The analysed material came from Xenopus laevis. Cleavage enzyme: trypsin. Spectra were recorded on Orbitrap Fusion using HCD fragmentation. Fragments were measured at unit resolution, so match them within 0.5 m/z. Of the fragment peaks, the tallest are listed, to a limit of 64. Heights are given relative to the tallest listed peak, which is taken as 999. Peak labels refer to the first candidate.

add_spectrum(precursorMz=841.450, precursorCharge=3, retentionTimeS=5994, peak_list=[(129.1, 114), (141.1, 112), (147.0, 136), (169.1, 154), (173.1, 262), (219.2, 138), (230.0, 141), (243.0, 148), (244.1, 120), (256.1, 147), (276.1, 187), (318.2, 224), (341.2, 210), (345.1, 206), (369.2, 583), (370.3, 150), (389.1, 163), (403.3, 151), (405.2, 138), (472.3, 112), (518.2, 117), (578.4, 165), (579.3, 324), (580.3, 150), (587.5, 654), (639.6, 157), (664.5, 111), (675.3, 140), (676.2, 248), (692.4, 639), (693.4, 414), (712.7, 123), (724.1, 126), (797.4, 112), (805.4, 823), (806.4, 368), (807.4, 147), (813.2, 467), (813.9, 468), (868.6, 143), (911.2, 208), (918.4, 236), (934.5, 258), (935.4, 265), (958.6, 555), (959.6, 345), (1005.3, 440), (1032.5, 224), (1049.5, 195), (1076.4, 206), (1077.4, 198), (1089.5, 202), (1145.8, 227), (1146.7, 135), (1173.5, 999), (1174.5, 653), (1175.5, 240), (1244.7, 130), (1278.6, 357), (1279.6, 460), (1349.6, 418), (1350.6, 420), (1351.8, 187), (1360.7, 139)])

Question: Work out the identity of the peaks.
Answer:
147.0,y1
276.1,y2
405.2,y3
518.2,y4
676.2,y6
918.4,y8
1005.3,y9
1076.4,y10
1173.5,y11
369.2,b3
579.3,b5
692.4,b6
934.5,b8
1049.5,b9
1278.6,b12
1349.6,b13
724.1,b14^2+
1032.5,b9-NH3
1089.5,b10-NH3
958.6,b19-H2O^2+
341.2,a3
129.1,a1 or y1-H2O
403.3,b7^2+ or y7^2+
675.3,b13^2+ or b6-NH3
805.4,b7 or y7
370.3,b3 isotope
580.3,b5 isotope
1174.5,y11 isotope
1350.6,b13 isotope

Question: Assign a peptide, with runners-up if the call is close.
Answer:
1. RLVPLLLEDGGDAPASLESALEEK (0.99)

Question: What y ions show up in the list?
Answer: y1, y2, y3, y4, y6, y8, y9, y10 and y11.

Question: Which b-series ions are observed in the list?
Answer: b3, b5, b6, b8, b9, b12, b13 and b14.